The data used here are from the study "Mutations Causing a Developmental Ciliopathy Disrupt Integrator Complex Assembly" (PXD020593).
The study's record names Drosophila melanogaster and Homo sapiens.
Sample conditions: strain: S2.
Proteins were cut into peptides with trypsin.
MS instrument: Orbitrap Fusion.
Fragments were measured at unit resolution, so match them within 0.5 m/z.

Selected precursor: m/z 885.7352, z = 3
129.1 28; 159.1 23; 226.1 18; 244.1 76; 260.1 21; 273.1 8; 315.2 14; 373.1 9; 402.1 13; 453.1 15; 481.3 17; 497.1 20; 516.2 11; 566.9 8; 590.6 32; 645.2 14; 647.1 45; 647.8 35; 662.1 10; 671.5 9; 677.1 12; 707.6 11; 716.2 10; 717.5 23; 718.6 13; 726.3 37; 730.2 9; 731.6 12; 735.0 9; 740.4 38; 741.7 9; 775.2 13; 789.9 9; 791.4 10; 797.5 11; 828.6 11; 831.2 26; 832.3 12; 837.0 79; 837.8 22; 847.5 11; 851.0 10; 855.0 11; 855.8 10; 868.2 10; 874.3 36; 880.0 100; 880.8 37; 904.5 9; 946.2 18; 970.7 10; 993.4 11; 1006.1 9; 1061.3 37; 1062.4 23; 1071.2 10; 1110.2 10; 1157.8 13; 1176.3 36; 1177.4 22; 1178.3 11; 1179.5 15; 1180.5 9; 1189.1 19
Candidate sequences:
- KPVRPVNSDGENWDDDDAENSAPK	99%
Share of listed intensity explained: 50%
Bonds covered: 16 of 23
Observed mass: 2654.184 Da
Order taken from the database: K1-P2, V3-R4, P5-N7, S8-D9, G10-E11, P23-K24
Fragment assignments:
mz,ion
159.1,immonium W
226.1,b2
244.1,y2
315.2,y3
402.1,y4
481.3,b4
516.2,y5
590.6,b11^2+
645.2,y6
647.1,b12^2+
716.2,y7
740.4,b13^2+
791.4,b7
831.2,y8
832.3,y8 M+1
880.0,p-H2O^3+
946.2,y9
970.7,b17^2+
993.4,b9
1006.1,b18^2+
1061.3,y10
1062.4,y10 M+1
1176.3,y11
1177.4,y11 M+1
1179.5,b11
1180.5,b11 M+1